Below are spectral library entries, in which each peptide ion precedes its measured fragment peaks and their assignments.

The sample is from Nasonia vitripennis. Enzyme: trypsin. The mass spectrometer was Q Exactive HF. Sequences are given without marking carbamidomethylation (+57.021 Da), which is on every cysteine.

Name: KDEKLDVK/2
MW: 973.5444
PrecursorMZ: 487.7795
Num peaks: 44
72.08 2 imm(V)
77.83 1
84.08 70 imm(K-NH3)
101.11 6 a_1+
129.10 79 y_1-H2O+
130.09 15 y_1-NH3+
147.11 43 y_1+
183.15 2
199.11 2
226.12 7 b_2-H2O+
227.10 5 b_2-NH3+
228.17 9 y_2-H2O+
229.15 2 y_2-NH3+
240.13 2
244.13 9 b_2+
246.18 100 y_2+
355.16 2 b_3-H2O+
357.21 2 y_6-H2O++
361.21 6 y_3+
373.17 6 b_3+
400.73 5
414.73 2 b_7++
423.73 2 y_7++
456.28 2 y_4-H2O+
470.26 5
470.76 2
474.29 6 y_4+
478.77 7 precursor-H2O++
479.27 24 precursor-NH3++
484.24 1 b_4-NH3+
501.26 6 b_4+
585.32 1
596.34 5 b_5-H2O+
601.29 10
602.38 2 y_5+
614.35 2 b_5+
616.29 1
700.35 4
711.36 6 b_6-H2O+
712.35 12 b_6-NH3+
729.38 47 b_6+
731.43 11 y_6+
828.44 11 b_7+
846.46 22 y_7+
Probability: 0.99

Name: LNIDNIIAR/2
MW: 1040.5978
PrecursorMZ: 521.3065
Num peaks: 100
74.06 4
84.04 6
84.08 15
86.10 100 imm(L/I)
87.06 4 imm(N)
88.04 5 imm(D)
101.07 3
102.06 7
104.05 3
110.07 10
113.07 2
115.09 2
120.08 32
129.10 28
130.07 3
130.09 7
131.08 4
136.08 10
141.10 4
143.12 3
147.11 12
155.12 3
157.13 2
158.09 2 y_1-NH3+
159.08 6
159.09 2
167.06 4
169.10 2
169.13 5
171.11 3
173.13 7
175.12 12 y_1+
183.11 14
183.15 4
185.16 3
186.12 3
187.07 2
187.14 4
197.13 5
199.18 4
200.14 15 a_2+
201.12 9 int. ID-CO
211.11 8 b_2-NH3+
211.14 3
213.16 2
215.14 2
216.10 3
217.08 3
226.16 2
228.13 34 b_2+
229.12 2 int. ID
229.14 3
233.17 2
242.15 2
244.17 7
246.15 6 y_2+
260.20 3
287.17 3
294.18 2
296.20 5
299.06 6
301.06 7
315.17 2
341.22 4
343.16 3 int. NID
346.98 2
359.24 12 y_3+
389.25 2
389.76 3
417.04 2
439.22 2 b_4-NH3+
456.25 2 b_4+
472.33 4 y_4+
544.81 2
586.37 15 y_5+
587.85 3
600.84 2
601.34 6
615.36 2
641.39 2
643.89 3
644.39 9
657.89 4
658.38 8
662.33 2
668.38 3
670.37 2
680.45 3
681.45 3
701.39 25 y_6+
715.92 2
754.46 2
778.51 2
782.46 2
799.40 2
800.42 3
814.48 21 y_7+
911.49 2 y_8-NH3+
928.52 8 y_8+
939.50 2
Probability: 0.99

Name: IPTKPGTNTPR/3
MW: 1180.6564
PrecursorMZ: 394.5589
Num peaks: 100
84.04 5
84.08 32 imm(K-NH3)
86.10 100 imm(L/I)
88.04 2
101.07 2
101.11 4 imm(K)
110.07 12
120.08 9
129.10 89
130.09 10
131.12 9
136.08 23
143.12 1
147.11 15
155.08 1
157.11 2 y_1-H2O+
158.09 8 y_1-NH3+
167.08 2
169.13 2
171.11 10
175.12 16 y_1+
185.16 2
186.09 5
186.12 5
197.16 2
199.11 9
212.14 2
218.15 2
223.11 10
225.12 4
226.16 2
230.15 16
238.12 1
240.13 5
242.15 4
244.17 20
251.10 1
255.14 2 y_2-NH3+
272.17 5 y_2+
304.13 2
309.17 2
327.20 7 int. PTK
338.18 2
350.86 4
356.86 24 y_10+++
362.69 2 y_7-H2O++
371.70 10 y_7++
373.21 2
374.25 8
377.19 1
386.24 5
386.73 8
390.70 8
432.19 1
434.22 7
435.74 12 y_8++
452.30 5
469.74 7
475.24 4
477.26 2 y_9-H2O++
486.27 5 y_9++
486.77 5 y_9++ isotope
487.26 2 y_4+
489.27 10
491.26 2
512.31 2
517.27 2
524.76 2
525.26 6
531.18 2
534.30 7
534.79 18 y_10++
545.27 2
546.29 18
547.32 13
548.31 4
549.25 2
571.36 5
574.30 2
587.36 2
588.32 2
602.35 7
603.32 7
613.37 2
615.36 2
617.33 15
618.33 5
633.37 2
641.36 4
645.33 6 y_6+
659.38 5
660.40 5
677.30 2
724.37 2 y_7-H2O+
730.42 2
742.38 69 y_7+
780.40 4
867.43 4
870.48 4 y_8+
971.52 2 y_9+
Probability: 0.99